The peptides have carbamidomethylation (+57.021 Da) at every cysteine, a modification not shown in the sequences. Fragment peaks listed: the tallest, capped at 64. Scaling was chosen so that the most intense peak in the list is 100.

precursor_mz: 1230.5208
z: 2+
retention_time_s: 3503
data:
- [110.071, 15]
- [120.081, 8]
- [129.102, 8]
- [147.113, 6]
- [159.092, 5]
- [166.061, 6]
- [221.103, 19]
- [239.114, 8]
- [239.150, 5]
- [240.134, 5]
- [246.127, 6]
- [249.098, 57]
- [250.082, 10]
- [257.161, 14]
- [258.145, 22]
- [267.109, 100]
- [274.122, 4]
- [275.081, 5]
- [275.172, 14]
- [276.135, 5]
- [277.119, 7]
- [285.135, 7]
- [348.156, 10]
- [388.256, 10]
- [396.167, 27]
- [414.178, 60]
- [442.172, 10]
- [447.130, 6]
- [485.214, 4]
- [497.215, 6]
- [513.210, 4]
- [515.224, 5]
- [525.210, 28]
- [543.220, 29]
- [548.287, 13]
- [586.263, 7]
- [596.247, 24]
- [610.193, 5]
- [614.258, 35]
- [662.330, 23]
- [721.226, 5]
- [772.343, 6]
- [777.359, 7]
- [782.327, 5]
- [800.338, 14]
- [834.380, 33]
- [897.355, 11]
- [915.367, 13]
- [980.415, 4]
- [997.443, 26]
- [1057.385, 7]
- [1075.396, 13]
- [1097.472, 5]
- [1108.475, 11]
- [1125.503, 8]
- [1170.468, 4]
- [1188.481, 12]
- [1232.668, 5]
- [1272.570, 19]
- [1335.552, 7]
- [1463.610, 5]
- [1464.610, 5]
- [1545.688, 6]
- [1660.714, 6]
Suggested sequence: EHFEAWDCIFQYGDNCIQK
P(correct): 99%
PTMs: only the fixed ones
Calculated mass: 2459.0311 Da
Mass error: -1.6 ppm
Observed mass: 2459.027 Da
Annotation: 110.071 [imm H], 120.081 [imm F], 129.102 [y1-H2O+], 147.113 [y1+], 159.092 [imm W], 239.114 [a2+], 246.127 [int CI-CO], 249.098 [b2-H2O+], 257.161 [y2-H2O+], 258.145 [y2-NH3+], 267.109 [b2+], 274.122 [int CI], 275.081 [int NC], 275.172 [y2+], 276.135 [int FQ], 277.119 [int FE], 285.135 [int HF], 348.156 [int FEA], 388.256 [y3+], 396.167 [b3-H2O+], 414.178 [b3+], 447.130 [int GDNC], 485.214 [int HFEA], 515.224 [a4+], 525.210 [b4-H2O+], 543.220 [b4+], 548.287 [y4+], 586.263 [a5+], 596.247 [b5-H2O+], 614.258 [b5+], 662.330 [y5+], 772.343 [a6+], 777.359 [y6+], 782.327 [b6-H2O+], 800.338 [b6+], 834.380 [y7+], 897.355 [b7-H2O+], 915.367 [b7+], 980.415 [y8-NH3+], 997.443 [y8+], 1057.385 [b8-H2O+], 1075.396 [b8+], 1097.472 [y17++], 1108.475 [y9-NH3+], 1125.503 [y9+], 1170.468 [b9-H2O+], 1188.481 [b9+], 1272.570 [y10+], 1335.552 [b10+], 1463.610 [b11+], 1464.610 [b11+ 13C], 1545.688 [y12+], 1660.714 [y13+]

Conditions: Species of origin: Homo sapiens. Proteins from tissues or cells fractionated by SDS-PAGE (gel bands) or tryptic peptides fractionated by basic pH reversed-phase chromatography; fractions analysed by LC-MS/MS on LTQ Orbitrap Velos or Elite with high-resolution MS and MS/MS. Sample conditions: clinical group: histologically normal; time: adult; material: adrenal gland; extract: SDS-PAGE gel protein fractionation; method: gel fractionation, LTQ Orbitrap Velos; fraction: 06. The protein sample was treated with trypsin for digestion. Fragmentation method: HCD.